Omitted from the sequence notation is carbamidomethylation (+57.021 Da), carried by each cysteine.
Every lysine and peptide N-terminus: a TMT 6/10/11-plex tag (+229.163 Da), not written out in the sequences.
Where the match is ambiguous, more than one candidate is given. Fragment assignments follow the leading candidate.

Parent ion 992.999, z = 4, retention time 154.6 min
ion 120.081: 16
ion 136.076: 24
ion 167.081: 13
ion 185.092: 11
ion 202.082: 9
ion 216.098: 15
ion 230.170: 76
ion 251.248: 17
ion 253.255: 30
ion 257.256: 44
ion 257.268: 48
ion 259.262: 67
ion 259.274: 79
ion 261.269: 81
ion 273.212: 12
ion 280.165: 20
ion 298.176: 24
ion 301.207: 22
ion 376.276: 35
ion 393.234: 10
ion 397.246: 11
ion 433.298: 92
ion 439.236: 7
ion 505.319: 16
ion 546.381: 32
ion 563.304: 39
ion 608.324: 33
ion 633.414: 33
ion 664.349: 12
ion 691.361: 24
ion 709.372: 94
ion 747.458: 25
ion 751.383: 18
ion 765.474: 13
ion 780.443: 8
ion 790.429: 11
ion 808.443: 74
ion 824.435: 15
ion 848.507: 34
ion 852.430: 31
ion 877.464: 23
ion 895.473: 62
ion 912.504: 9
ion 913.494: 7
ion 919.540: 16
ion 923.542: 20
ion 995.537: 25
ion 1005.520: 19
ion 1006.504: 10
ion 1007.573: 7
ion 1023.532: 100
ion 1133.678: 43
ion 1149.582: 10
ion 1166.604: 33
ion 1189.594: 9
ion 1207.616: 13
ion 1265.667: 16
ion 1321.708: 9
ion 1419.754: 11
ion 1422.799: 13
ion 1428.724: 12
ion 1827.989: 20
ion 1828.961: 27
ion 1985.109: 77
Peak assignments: 120.08 is imm F | 136.08 is imm Y | 167.08 is int. PS-H2O | 185.09 is int. PS | 202.08 is int. SN | 216.10 is int. SQ | 230.17 is intact tag | 280.17 is int. PSL-H2O | 298.18 is int. PSL | 376.28 is y(1) | 393.23 is b(1) | 397.25 is int. PSLV | 433.30 is y(2) | 546.38 is y(3) | 608.32 is b(4) | 633.41 is y(4) | 691.36 is b(5)-H2O | 709.37 is b(5) | 747.46 is y(5) | 780.44 is a(6) | 790.43 is b(6)-H2O | 808.44 is b(6) | 848.51 is y(6) | 877.46 is b(7)-H2O | 895.47 is b(7) | 919.54 is y(7) | 995.54 is a(8) | 1005.52 is b(8)-H2O | 1006.50 is b(8)-NH3 | 1023.53 is b(8) | 1149.58 is y(9)-NH3 | 1166.60 is y(9) | 1207.62 is b(10) | 1265.67 is y(10) | 1428.72 is y(11)
Best match: YSGATVSQPSLVISNAGNSDESFYVCSATNSIGK (0.99)
Modified residues: only the fixed ones
Theoretical neutral mass: 3967.9515 Da
Cleavages seen: 17 of 33
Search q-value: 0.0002
Taxon: Mytilus galloprovincialis

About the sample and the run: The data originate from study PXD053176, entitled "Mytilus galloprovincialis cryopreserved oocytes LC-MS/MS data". The sample is from Mytilus galloprovincialis. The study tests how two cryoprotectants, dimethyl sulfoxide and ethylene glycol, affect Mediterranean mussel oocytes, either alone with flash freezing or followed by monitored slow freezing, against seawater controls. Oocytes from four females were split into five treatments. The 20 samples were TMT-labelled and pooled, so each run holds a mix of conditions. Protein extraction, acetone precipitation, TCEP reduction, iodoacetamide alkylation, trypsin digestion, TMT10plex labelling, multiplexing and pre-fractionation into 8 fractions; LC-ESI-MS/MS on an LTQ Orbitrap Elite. Sample details: material: oocytes; multiplexed conditions: seawater control, DMSO 1.5 M, ethylene glycol 1.5 M, each cryoprotectant with flash freezing or monitored slow freezing; fraction: 6. Proteolytic enzyme: trypsin. These spectra were measured on LTQ Orbitrap Elite.